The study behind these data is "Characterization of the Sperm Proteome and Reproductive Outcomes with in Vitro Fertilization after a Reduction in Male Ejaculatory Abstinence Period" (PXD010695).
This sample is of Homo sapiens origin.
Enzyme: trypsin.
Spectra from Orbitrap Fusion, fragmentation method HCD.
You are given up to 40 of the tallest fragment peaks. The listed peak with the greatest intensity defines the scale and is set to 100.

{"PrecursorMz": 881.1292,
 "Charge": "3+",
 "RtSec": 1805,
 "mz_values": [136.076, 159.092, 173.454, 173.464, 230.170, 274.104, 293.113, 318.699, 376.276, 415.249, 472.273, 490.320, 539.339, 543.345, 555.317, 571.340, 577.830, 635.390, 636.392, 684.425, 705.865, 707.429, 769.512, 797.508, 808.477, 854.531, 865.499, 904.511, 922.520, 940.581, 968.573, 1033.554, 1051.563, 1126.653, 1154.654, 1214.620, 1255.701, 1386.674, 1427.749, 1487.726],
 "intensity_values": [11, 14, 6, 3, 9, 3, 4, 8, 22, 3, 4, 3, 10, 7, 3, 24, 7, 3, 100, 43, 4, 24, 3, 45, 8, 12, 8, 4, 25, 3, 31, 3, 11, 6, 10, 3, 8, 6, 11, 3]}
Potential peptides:
* (+229.16)-GQGVLIGNWTGDYEGGTAPYK(+229.16) [0.99]
PTMs: a TMT 6/10/11-plex tag on the N-terminus and a TMT 6/10/11-plex tag on K21
Intensity explained: 94%
Bond coverage: 18 of 20
Protein's organism: Homo sapiens
Precursor neutral mass: 2640.366 Da
Assignments: 636.39 y3, 797.51 b6, 684.43 b5, 968.57 b8, 922.52 y7, 707.43 y4, 571.34 b4, 376.28 y1, 159.09 imm(W), 854.53 b7, 136.08 imm(Y), 1427.75 b12, 1051.56 y8, 1154.65 b9, 539.34 y2, 230.17 cleaved tag, 865.50 y6, 318.70 y3²⁺, 808.48 y5, 1255.70 b10, 543.35 a4, 1126.65 a9, 1386.67 y11, 472.27 b3, 904.51 y7-H2O, 293.11 internal YE, 940.58 a8, 769.51 a6, 274.10 internal TGD, 415.25 b2, 1033.55 y8-H2O, 1214.62 y9, 1487.73 y12